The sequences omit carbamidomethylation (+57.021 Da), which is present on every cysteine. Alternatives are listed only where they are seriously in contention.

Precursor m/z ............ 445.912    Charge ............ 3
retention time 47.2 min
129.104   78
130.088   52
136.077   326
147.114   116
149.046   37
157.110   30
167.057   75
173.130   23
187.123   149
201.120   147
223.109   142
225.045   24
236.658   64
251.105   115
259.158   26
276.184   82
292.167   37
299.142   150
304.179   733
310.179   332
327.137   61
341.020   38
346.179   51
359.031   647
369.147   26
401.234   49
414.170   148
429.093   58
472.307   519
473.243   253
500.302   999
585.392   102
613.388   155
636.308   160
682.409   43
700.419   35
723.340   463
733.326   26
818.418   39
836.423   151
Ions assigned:
| m/z | ion |
|---|---|
| 147.11 | y1 +K |
| 310.18 | y2 +Y |
| 473.24 | y3 +Y |
| 636.31 | y4 +Y |
| 723.34 | y5 +S |
| 836.42 | y6 +L |
| 304.18 | b2 +RF |
| 401.23 | b3 +P |
| 201.12 | b3²⁺ |
| 500.30 | b4 +V |
| 613.39 | b5 +L |
| 700.42 | b6 +S |
| 129.10 | y1-H2O |
| 130.09 | y1-NH3 |
| 292.17 | y2-H2O |
| 818.42 | y6-H2O |
| 682.41 | b6-H2O |
| 276.18 | a2 |
| 472.31 | a4 |
| 585.39 | a5 |
| 223.11 | int. SY-CO |
| 251.11 | int. SY |
| 299.14 | int. YY-CO |
| 327.14 | int. YY |
| 414.17 | int. SYY |
| 136.08 | imm Y |
Peptide call: RFPVLSYYYK
Est. probability: 99%
Molecular formula: C67H94N14O15
Monoisotopic mass: 1334.7023 Da
Explained intensity: 81%
Species: Homo sapiens
Observed mass: 1334.714 Da

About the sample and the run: Species sampled: Homo sapiens. The enzyme used for digestion was trypsin. The peptide ions were fragmented by HCD.